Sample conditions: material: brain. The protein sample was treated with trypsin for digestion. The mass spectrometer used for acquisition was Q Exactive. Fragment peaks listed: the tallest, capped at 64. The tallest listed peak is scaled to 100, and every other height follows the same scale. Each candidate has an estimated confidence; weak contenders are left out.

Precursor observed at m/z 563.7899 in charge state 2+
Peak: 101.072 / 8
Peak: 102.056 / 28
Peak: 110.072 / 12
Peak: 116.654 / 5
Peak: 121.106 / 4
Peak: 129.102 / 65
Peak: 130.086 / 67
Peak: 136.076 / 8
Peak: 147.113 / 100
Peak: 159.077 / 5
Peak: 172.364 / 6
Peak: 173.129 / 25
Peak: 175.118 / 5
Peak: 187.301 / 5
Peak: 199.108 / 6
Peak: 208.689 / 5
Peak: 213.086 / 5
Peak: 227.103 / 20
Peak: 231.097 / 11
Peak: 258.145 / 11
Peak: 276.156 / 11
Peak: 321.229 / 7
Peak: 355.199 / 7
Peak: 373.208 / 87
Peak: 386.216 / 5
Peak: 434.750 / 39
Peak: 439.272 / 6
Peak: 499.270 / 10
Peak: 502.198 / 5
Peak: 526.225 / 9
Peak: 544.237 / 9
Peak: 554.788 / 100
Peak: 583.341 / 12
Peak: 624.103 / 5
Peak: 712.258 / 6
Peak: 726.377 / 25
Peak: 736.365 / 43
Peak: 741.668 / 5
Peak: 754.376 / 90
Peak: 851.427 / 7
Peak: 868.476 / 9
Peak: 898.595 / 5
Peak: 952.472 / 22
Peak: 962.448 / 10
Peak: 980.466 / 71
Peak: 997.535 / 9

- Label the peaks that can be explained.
  102.056 (a1) | 129.102 (y1-18) | 130.086 (y1-17) | 147.113 (y1) | 199.108 (internal-PE-28) | 227.103 (internal-PE) | 231.097 (a2) | 258.145 (y2-18) | 276.156 (y2) | 355.199 (y3-18) | 373.208 (y3) | 434.750 (y7^2) | 499.270 (y8^2) | 526.225 (b4-18) | 544.237 (b4) | 554.788 (prec-18^2) | 583.341 (y5) | 726.377 (a6) | 736.365 (b6-18) | 754.376 (b6) | 851.427 (b7) | 952.472 (a8) | 962.448 (b8-18) | 980.466 (b8) | 997.535 (y8)

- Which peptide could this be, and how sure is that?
  EEERPLPEK
Probability: 99%
Competing matches: none found

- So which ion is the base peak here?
  The peak at m/z 147.113 comes from y1, that is, the last residue (K), charge 1+.

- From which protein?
  Potassium voltage-gated channel subfamily A member 1 (Kcna1, P16388), residues 139 to 147.